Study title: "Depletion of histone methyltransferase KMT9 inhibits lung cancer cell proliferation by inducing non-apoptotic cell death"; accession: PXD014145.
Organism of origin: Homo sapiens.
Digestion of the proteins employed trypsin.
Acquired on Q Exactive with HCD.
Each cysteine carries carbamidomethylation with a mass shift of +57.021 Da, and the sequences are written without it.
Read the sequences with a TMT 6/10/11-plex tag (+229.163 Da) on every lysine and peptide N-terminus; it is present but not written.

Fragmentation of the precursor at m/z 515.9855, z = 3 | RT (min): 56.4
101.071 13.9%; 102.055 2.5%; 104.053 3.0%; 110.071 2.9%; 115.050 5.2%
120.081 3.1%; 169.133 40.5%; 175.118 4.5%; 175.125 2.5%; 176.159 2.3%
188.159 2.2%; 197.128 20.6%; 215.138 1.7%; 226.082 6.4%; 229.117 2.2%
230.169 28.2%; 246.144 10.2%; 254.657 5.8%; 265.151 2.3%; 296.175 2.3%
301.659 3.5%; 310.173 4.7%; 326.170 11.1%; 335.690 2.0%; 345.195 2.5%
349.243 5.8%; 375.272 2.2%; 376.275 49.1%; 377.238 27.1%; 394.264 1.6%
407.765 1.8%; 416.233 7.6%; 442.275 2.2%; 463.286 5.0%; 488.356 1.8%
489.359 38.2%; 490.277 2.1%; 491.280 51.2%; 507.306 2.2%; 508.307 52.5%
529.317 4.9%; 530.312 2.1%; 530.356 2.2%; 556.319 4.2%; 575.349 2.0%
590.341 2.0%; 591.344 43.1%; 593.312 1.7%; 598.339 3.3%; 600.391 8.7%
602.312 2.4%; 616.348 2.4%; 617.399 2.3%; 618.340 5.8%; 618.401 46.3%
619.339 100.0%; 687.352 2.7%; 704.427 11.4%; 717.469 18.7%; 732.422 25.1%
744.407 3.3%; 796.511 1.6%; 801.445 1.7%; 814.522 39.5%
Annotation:
| m/z | ion |
|---|---|
| 376.275 | y1 +K |
| 489.359 | y2 +L |
| 618.401 | y3 +E |
| 717.469 | y4 +V |
| 814.522 | y5 +P |
| 407.765 | y5(2+) |
| 377.238 | b1 +F |
| 491.280 | b2 +N |
| 619.339 | b3 +Q |
| 732.422 | b4 +L |
| 600.391 | y3-H2O |
| 796.511 | y5-H2O |
| 602.312 | b3-NH3 |
| 349.243 | a1 |
| 463.286 | a2 |
| 591.344 | a3 |
| 704.427 | a4 |
| 169.133 | int. PV-CO |
| 197.128 | int. PV |
| 229.117 | int. VE |
| 326.170 | int. PVE |
| 101.071 | imm Q |
| 102.055 | imm E |
| 120.081 | imm F |
| 230.169 | cleaved tag |
Assignment: FNQLPVELK - very strong
Calculated monoisotopic mass: 1544.9332 Da
Precursor mass error: +0.9 ppm
Explained intensity: 77%
Protein match: Palmitoyl-protein thioesterase ABHD10, mitochondrial (ABHD10, Q9NUJ1)
Protein positions: 186-194
Protein's organism: Homo sapiens
Precursor neutral mass: 1544.935 Da
Looks chimeric with: DALSQLMNGPIR (3+, m/z 515.29): y1 175.118, b2 416.233, y4 442.275, b3 529.317, y5 556.319, b4 616.348, b5 744.407